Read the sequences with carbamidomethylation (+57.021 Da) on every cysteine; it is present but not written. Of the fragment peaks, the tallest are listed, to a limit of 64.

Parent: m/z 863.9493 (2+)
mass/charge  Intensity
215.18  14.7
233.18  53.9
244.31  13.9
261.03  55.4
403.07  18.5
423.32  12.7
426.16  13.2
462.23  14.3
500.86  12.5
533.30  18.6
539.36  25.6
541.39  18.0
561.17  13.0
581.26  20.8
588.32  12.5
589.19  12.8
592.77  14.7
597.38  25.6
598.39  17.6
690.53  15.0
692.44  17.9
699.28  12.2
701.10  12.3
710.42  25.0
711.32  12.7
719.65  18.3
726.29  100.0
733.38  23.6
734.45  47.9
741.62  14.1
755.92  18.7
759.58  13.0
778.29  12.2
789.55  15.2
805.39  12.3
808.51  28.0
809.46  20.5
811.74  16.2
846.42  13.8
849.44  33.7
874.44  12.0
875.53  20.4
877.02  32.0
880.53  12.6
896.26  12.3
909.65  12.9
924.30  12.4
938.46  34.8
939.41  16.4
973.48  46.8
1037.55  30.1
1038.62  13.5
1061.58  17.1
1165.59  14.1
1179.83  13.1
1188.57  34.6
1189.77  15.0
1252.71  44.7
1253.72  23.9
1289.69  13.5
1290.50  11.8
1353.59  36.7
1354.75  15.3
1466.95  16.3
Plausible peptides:
* IFITSQVEVLSSM[Oxidation]EK - confident, 99%
Modifications: oxidation on M13
Chemical formula: C76H127N17O26S
Bonds covered: 9 of 14
Observed mass: 1725.884 Da
Stretches of unproven order: I1-F2, E8-V9, M13-K15
Ion assignments:
  423.32 y3
  597.38 y5
  710.42 y6
  938.46 y8
  1037.55 y9
  1165.59 y10
  1252.71 y11
  1353.59 y12
  1466.95 y13
  261.03 b2
  690.53 b6
  789.55 b7
  692.44 y6-H2O
  233.18 a2
  711.32 y6 13C
  939.41 y8 13C
  1038.62 y9 13C
  1253.72 y11 13C
  1354.75 y12 13C

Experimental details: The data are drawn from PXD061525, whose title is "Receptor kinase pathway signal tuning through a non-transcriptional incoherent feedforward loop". The sample comes from Arabidopsis thaliana. Anti-GFP immunoprecipitation of MAKR5-GFP, SDS-PAGE, in-gel trypsin digestion (5 lane slices for shotgun, or MAKR5 band for phospho analysis); nano-LC C18 on an Orbitrap Fusion, DDA top speed, HCD, ion-trap MS2. The protease used was trypsin. Which instrument? Orbitrap Fusion. Fragment masses are of low resolution, good to about 0.5 m/z.